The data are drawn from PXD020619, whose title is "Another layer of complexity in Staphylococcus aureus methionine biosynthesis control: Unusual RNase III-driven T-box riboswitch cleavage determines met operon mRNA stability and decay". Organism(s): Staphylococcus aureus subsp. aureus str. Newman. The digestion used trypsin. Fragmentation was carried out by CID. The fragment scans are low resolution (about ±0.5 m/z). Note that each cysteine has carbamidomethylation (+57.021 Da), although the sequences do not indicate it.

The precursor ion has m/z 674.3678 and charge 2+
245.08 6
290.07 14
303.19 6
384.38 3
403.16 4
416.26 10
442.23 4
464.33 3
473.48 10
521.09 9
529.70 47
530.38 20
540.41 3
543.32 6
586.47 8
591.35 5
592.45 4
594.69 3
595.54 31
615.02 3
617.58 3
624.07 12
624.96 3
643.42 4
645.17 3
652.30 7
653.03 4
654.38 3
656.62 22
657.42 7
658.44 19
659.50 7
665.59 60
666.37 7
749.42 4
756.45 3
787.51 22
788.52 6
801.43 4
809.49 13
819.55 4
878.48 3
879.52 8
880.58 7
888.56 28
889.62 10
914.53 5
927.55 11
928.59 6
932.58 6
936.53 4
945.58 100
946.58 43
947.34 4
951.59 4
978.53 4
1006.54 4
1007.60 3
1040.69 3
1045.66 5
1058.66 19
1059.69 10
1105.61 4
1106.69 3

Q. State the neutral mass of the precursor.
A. It comes to 1346.721 Da, via (m/z − 1.00728) × 2.

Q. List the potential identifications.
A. TGMLGTEEIIKR 99%

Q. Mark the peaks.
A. 290.07 [b3+], 303.19 [y2+], 403.16 [b4+], 416.26 [y3+], 442.23 [b5-H2O+], 473.48 [y8++], 521.09 [y9-H2O++], 529.70 [y9++], 543.32 [b6-H2O+], 595.54 [y10++], 624.07 [y11++], 658.44 [y5+], 659.50 [y5+ isotope], 665.59 [prec-H2O++], 787.51 [y6+], 788.52 [y6+ isotope], 801.43 [b8-H2O+], 888.56 [y7+], 889.62 [y7+ isotope], 914.53 [b9-H2O+], 927.55 [y8-H2O+], 932.58 [b9+], 945.58 [y8+], 946.58 [y8+ isotope], 1040.69 [y9-H2O+], 1045.66 [b10+], 1058.66 [y9+], 1059.69 [y9+ isotope]

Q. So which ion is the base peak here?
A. m/z 945.58 = y8+; the last 8 residues (GTEEIIKR), charge 1+.